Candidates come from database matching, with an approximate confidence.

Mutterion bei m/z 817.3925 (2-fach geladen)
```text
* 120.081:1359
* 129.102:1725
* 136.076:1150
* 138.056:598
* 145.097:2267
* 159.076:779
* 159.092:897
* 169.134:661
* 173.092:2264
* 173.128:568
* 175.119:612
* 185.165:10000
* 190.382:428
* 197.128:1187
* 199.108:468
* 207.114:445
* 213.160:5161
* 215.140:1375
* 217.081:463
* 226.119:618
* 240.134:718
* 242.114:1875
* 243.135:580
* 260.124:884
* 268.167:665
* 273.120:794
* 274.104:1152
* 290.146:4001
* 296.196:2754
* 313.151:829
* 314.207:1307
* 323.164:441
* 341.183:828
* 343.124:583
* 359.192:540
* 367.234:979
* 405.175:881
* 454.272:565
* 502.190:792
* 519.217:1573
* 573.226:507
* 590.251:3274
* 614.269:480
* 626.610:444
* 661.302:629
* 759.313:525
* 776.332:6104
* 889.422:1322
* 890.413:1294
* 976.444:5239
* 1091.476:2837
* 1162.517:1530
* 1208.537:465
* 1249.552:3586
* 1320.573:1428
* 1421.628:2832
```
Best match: VITASADSIWANDRD
Match confidence: 0.99
Share of listed intensity explained: 80%; Specificity: one end was not made by the enzyme; Order not fixed by the main ion series: V1-I2, R14-D15
Labelled peaks: 145.097: int. TA-CO | 159.076: int. AS | 159.092: immonium W | 173.092: int. TA | 185.165: a(2) | 197.128: int. IT-H2O | 213.160: b(2) | 215.140: int. IT | 242.114: int. TAS-H2O | 260.124: int. TAS | 273.120: y(2)-NH3 | 274.104: int. SAD | 290.146: y(2) | 296.196: b(3)-H2O | 314.207: b(3) | 367.234: b(4)-H2O | 405.175: y(3) | 454.272: b(5)-H2O | 502.190: y(4)-NH3 | 519.217: y(4) | 573.226: y(5)-NH3 | 590.251: y(5) | 759.313: y(6)-NH3 | 776.332: y(6) | 889.422: y(7) | 976.444: y(8) | 1091.476: y(9) | 1162.517: y(10) | 1249.552: y(11) | 1320.573: y(12) | 1421.628: y(13)

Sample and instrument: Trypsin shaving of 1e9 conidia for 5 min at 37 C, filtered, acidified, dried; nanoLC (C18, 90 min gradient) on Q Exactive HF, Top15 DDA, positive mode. Recorded for this sample: material: conidial surface peptides (trypsin shaving); medium: potato dextrose agar. Enzyme used for proteolysis: trypsin. Instrument for these spectra: Q Exactive HF.